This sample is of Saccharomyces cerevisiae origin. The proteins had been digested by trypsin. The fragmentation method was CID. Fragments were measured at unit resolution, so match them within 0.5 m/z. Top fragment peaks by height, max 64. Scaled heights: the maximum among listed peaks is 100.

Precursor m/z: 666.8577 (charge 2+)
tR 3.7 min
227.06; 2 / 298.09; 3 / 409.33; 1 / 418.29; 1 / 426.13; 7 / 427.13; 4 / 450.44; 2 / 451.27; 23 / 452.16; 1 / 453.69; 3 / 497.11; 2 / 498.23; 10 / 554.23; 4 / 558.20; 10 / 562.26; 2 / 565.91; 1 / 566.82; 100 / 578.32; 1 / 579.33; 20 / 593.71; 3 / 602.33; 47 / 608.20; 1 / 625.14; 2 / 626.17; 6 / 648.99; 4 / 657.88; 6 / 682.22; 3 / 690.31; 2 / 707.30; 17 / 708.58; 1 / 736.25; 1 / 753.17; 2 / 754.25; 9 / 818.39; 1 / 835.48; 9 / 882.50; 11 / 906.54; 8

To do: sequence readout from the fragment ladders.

Converting the precursor at m/z 666.8577 (2+) to neutral mass gives 1331.701 Da.

We read the y series from the C-terminus, starting from water plus a proton (19.018):
y1 451.27: +432.25 = K(+304.21)
y2 579.33: +128.06 = Q
y3 707.30: +127.97 = Q
y4 835.48: +128.18 = Q
y5 906.54: +71.06 = A
Last y ion to MH+: 426.17 = an unresolved gap

We read the b series from the N-terminus, starting from a proton (1.007):
b ion 298.09: +297.08 = a gap, perhaps C(+57.02) + H
b ion 427.13: +129.04 = E
b ion 498.23: +71.10 = A
b ion 626.17: +127.94 = Q
b ion 754.25: +128.08 = Q
b ion 882.50: +128.25 = Q
From the final b ion to the whole peptide (MH+ minus water): 432.20 = K(+304.21)

Sequence with mass gaps: {297.08}EAQQQK(itraq8).

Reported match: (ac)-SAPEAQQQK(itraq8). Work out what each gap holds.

- (ac)-SAP: calculated 297.132, observed 297.08
Its calculated mass is 1331.699 Da, and the precursor gives 1331.701.

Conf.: 0.99
Peak labels: 566.82: y(7)++ | 602.33: y(8)++ | 451.27: y(1) | 579.33: y(2) | 707.30: y(3) | 882.50: b(8) | 498.23: b(5) | 835.48: y(4) | 754.25: b(7) | 906.54: y(5) | 657.88: precursor-H2O++ | 626.17: b(6) | 427.13: b(4) | 298.09: b(3) | 453.69: y(5)++ | 452.16: y(1) M+1